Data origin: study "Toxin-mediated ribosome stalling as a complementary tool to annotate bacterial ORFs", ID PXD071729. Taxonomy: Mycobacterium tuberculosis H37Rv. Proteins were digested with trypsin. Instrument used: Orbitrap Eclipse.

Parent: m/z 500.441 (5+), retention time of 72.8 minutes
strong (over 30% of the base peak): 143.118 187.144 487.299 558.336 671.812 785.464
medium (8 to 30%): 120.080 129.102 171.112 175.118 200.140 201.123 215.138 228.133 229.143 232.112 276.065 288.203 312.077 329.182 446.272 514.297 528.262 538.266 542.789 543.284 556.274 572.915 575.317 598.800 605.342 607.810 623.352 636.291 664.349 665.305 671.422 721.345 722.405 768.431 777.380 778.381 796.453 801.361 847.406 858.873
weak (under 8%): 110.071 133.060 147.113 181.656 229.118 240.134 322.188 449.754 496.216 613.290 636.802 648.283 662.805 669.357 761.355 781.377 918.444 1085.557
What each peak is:
y1 147.113
y5 613.290
y7 847.406
y8 918.444
y11 2+ 636.291
y12 2+ 671.812
y13 2+ 721.345
y14 2+ 801.361
y15 2+ 858.873
y15 3+ 572.915
b6 556.274
b7 669.357
y1-H2O 129.102
y12-H2O 2+ 662.805
b6-H2O 538.266
immonium H 110.071
Possible peptides:
* QALADGIIDC[+57.0215]VATDHAPHAEHEK (near certain, 99%)
Modifications: carbamidomethylation on C10
Monoisotopic mass: 2497.1656 Da
Observed mass: 2497.169 Da
Stretches of unproven order: Q1-G6, T13-H15, P17-H18, A19-E22
Probable second peptide in the scan: TLNLAAQLR, 2+, precursor 500.30. Ions: y1 175.118, b2 215.138, y2 288.203, b3 329.182, y4 487.299, y5 558.336, y6 671.422, y7 785.464